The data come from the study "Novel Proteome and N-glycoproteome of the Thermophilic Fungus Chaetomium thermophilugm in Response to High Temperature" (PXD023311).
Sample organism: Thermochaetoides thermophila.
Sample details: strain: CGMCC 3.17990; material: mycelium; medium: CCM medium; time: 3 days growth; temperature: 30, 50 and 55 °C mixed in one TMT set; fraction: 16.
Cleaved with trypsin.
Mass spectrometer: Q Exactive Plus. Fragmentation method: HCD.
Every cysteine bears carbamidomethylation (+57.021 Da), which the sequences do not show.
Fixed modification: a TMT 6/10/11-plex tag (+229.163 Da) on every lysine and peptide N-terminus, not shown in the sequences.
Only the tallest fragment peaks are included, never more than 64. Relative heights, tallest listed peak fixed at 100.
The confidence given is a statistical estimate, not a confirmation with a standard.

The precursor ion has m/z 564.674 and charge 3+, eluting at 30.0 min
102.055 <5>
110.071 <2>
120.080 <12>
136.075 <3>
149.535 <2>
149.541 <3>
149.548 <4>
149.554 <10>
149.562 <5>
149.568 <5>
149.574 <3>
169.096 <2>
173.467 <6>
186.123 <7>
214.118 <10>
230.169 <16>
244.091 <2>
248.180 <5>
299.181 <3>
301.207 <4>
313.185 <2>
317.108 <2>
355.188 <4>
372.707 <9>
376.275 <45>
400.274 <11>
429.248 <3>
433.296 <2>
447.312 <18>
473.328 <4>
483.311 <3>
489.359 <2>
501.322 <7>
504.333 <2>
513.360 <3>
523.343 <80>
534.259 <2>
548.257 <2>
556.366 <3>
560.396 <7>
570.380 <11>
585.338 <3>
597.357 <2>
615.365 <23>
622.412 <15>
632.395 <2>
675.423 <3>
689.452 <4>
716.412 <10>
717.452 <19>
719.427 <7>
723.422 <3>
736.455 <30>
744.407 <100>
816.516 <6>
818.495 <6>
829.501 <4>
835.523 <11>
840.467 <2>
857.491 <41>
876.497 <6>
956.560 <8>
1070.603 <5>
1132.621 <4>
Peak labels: b(5) = 744.407, y(2) = 523.343, y(1) = 376.275, b(6) = 857.491, y(4) = 736.455, b(4) = 615.365, whole tag = 230.169, y(3) = 622.412, imm(F) = 120.080, y(5) = 835.523, b(2) = 400.274, a(5) = 716.412, int. VN = 214.118, b(7) = 956.560, int. VN-28 = 186.123, b(3) = 501.322, y(4)-17 = 719.427, y(5)-17 = 818.495, imm(E) = 102.055, b(8) = 1070.603, a(3) = 473.328, b(1) = 301.207, a(6) = 829.501, b(3)-18 = 483.311, b(6)-17 = 840.467, int. NE = 244.091, b(4)-18 = 597.357, int. VNV = 313.185
Best candidate: AVTNEIVNVFK
Est. probability: 0.99
Mods: only the fixed ones | Elemental formula: C72[13C]8H132N16[15N]2O21 | Share of listed intensity explained: 73% | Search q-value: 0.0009 | From protein: Lon protease homolog, mitochondrial (PIM1, G0S8D7) | Location: 372-382 | Measured neutral mass: 1691.000 Da